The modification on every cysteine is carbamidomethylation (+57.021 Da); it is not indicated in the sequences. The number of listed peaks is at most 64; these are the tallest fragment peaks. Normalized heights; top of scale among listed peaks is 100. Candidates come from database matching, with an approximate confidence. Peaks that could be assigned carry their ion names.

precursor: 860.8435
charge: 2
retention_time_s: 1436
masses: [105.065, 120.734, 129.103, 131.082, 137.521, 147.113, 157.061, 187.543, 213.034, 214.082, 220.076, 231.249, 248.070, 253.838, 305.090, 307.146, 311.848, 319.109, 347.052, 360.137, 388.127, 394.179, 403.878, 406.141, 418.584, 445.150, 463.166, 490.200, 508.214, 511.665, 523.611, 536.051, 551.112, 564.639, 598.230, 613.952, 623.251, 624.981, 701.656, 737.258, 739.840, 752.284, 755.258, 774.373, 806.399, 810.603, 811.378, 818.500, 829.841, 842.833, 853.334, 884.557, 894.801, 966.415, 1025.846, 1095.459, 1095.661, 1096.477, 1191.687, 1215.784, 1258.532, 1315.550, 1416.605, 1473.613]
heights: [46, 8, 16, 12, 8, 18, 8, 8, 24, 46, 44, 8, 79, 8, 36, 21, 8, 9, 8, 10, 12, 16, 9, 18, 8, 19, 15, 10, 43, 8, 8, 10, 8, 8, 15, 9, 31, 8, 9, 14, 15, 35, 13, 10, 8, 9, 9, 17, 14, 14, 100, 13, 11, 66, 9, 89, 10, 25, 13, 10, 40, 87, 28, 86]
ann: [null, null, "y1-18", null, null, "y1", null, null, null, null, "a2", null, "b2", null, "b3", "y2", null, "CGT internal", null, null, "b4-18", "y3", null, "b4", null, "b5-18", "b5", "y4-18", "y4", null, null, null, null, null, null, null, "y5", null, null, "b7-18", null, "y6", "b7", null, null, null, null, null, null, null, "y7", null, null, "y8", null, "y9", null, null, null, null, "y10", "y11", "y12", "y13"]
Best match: SCGTGYELTEDNSCK [near certain]
Precursor error: +0.5 ppm | Intensity explained: 66% | Order not shown by the fragments: S1-C2

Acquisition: This one is from Homo sapiens. Fragmentation | HCD.